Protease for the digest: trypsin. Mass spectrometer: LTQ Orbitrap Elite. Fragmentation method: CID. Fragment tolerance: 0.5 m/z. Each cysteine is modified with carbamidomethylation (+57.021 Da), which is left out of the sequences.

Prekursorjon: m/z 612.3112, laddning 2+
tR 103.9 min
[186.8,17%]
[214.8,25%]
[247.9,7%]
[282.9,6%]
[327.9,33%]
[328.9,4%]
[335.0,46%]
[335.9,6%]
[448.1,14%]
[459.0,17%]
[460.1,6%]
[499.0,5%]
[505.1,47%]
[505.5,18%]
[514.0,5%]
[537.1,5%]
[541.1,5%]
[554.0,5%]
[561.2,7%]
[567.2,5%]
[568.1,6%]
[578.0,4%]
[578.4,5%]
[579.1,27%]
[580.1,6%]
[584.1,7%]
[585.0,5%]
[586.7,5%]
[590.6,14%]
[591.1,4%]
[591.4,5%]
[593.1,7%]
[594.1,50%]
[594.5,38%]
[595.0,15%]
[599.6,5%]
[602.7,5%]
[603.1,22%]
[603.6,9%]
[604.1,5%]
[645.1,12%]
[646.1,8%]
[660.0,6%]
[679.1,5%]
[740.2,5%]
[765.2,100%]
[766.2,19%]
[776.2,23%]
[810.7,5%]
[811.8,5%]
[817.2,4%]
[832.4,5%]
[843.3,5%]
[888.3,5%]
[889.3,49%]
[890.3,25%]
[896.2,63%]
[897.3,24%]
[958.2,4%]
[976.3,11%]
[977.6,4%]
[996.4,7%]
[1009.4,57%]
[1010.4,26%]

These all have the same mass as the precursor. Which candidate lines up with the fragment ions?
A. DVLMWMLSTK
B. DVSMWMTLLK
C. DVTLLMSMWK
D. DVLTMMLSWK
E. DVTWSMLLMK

The answer is A. Matching the b and y ions to the spectrum gives 15 for A, 3 for B, 3 for C, 5 for D and 3 for E.

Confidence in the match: firm, 99%
Fragment matches: 214.8 is b2, 247.9 is y2, 327.9 is b3, 335.0 is y3, 448.1 is y4, 459.0 is b4, 460.1 is b4 iso1, 505.1 is y8 2+, 561.2 is y5-H2O, 579.1 is y5, 580.1 is y5 iso1, 603.1 is precursor-H2O 2+, 645.1 is b5, 765.2 is y6, 766.2 is y6 iso1, 776.2 is b6, 889.3 is b7, 890.3 is b7 iso1, 896.2 is y7, 897.3 is y7 iso1, 958.2 is b8-H2O, 976.3 is b8, 1009.4 is y8, 1010.4 is y8 iso1